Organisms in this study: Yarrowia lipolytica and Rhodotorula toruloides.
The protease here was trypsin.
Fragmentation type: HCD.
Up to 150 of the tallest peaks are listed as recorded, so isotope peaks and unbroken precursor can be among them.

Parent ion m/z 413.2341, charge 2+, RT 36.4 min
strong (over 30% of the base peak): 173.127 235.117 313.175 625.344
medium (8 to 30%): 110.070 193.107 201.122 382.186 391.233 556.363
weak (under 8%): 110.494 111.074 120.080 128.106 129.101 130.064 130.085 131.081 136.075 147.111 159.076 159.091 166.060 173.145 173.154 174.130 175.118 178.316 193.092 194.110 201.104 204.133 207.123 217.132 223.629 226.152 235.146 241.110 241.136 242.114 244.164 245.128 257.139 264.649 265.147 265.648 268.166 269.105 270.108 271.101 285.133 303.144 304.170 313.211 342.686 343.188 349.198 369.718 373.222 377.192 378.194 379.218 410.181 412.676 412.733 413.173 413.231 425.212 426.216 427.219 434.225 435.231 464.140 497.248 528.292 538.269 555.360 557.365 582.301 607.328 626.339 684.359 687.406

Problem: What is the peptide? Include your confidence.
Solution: SLPHFPK
Probability: 99%

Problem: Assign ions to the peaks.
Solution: [(110.07, "imm. H"), (111.07, "imm. H iso1"), (120.08, "imm. F"), (129.10, "y1-H2O+"), (130.09, "y1-NH3+"), (147.11, "y1+"), (173.13, "a2+"), (174.13, "a2+ iso1"), (201.12, "b2+"), (207.12, "int(PH-CO)"), (217.13, "int(FP-CO)"), (226.15, "y2-H2O+"), (235.12, "int(PH)"), (244.16, "y2+"), (245.13, "int(FP)"), (257.14, "int(HF-CO)"), (264.65, "y4++"), (285.13, "int(HF)"), (313.18, "y5++"), (369.72, "y6++"), (373.22, "y3-H2O+"), (382.19, "int(PHF)"), (391.23, "y3+"), (413.23, "prec++"), (435.23, "b4+"), (528.29, "y4+"), (582.30, "b5+"), (625.34, "y5+")]

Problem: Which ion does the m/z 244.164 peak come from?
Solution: m/z 244.164, ion y2+, the last 2 residues (PK), charge 1+.

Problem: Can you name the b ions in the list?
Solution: b2, b4 and b5.

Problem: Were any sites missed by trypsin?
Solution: No, none.

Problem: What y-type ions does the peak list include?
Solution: y1, y2, y3, y4, y5 and y6.